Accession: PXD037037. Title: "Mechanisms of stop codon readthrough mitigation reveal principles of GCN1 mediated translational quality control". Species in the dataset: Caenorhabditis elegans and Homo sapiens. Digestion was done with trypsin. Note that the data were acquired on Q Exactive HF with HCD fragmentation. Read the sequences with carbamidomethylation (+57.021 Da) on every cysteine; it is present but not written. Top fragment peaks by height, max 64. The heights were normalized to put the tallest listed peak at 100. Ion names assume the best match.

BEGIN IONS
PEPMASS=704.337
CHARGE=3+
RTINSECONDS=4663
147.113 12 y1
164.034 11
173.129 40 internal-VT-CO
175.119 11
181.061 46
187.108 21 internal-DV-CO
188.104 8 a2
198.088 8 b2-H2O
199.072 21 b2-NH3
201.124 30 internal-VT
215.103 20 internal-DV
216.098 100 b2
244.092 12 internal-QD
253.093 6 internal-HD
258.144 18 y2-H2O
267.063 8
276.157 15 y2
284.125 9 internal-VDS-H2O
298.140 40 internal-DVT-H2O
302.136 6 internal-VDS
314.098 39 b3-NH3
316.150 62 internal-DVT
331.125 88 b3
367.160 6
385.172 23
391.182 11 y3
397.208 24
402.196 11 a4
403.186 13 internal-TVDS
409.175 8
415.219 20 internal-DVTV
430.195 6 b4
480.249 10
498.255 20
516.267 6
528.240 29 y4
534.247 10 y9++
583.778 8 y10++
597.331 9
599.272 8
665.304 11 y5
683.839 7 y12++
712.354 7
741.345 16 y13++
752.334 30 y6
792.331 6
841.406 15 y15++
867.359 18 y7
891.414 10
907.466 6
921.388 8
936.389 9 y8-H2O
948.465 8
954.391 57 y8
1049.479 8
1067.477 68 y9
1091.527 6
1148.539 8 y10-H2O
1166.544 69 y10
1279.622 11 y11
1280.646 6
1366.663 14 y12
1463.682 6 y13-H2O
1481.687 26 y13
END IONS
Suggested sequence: SQDVTVDSIVLSDSHHDEK - near certain, 99%
Molecular formula: C87H139N25O36
Theoretical neutral mass: 2109.9815 Da
Cleavages seen: 16 of 18
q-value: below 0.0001
Observed mass: 2109.989 Da